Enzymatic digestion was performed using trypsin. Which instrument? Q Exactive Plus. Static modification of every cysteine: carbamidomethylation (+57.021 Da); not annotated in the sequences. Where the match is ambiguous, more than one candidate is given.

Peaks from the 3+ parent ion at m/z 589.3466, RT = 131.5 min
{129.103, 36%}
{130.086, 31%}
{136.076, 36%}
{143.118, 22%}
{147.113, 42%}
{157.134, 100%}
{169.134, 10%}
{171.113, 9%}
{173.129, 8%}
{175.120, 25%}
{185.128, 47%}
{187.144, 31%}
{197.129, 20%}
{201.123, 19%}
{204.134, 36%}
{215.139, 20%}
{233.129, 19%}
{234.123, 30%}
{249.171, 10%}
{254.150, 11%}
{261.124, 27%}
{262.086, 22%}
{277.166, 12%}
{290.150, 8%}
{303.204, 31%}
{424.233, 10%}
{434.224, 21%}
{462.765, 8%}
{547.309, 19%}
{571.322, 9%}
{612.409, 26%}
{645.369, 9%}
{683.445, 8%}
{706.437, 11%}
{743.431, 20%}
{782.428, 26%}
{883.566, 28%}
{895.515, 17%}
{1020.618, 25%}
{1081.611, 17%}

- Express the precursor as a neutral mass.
  Take the m/z, subtract 1.00728, multiply what remains by 3, and you get 1765.018 Da.

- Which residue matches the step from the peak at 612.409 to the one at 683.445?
  A gap of 71.036 fits alanine (A), residue mass 71.037.

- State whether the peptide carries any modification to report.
  The answer is no.

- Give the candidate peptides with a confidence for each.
    ALSTPYIHSLAPLVVGK: secure, 99%

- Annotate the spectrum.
  y1-H2O at 129.103, y1-NH3 at 130.086, Y immonium at 136.076, y1 at 147.113, a2 at 157.134, int LS-CO at 173.129, b2 at 185.128, int LS at 201.123, y2 at 204.134, int PY-CO at 233.129, b3-H2O at 254.150, int PY at 261.124, y3 at 303.204, y6 at 612.409, y7 at 683.445, y9 at 883.566, y10 at 1020.618

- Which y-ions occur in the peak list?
  y1, y2, y3, y6, y7, y9 and y10.